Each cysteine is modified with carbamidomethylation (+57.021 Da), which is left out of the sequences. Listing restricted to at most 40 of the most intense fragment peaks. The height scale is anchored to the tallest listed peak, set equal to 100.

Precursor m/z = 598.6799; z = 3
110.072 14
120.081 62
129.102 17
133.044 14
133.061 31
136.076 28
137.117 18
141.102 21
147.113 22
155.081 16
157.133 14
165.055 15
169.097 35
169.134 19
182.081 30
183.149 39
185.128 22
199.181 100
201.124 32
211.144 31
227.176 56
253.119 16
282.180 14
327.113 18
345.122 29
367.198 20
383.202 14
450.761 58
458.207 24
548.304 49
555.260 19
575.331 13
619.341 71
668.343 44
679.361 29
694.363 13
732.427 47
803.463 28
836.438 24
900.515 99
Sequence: LLPLPSCLPALASSQVK
Posterior probability: 99%
Could also be: none
Elemental formula: C81H140N20O23S
Monoisotopic mass: 1793.0121 Da
Precursor mass error: +3.2 ppm
Share of listed intensity explained: 71%
Precursor neutral mass: 1793.018 Da
Fragment matches:
mz,ion
129.10,y1-H2O
133.04,imm C(cam)
141.10,int PA-CO
147.11,y1
157.13,int AL-CO
169.10,int PA
183.15,int LP-CO
185.13,int AL
199.18,a2
211.14,int LP
227.18,b2
282.18,int LPA
327.11,int PSC-H2O
345.12,int PSC
450.76,y9++
458.21,int LPSC
548.30,y5
555.26,int PLPSC
619.34,y6
668.34,int PLPSCL
679.36,y13++
732.43,y7
803.46,y8
900.52,y9

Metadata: Organism(s): Homo sapiens. Recorded for this sample: material: formalin-fixed paraffin-embedded tumor tissue; clinical group: diffuse large B-cell lymphoma; mixed: patient tumor and super-SILAC cell line standard; extract: tryptic peptides, strong anion exchange fractionation. The digest was prepared with trypsin. Fragmentation type: HCD.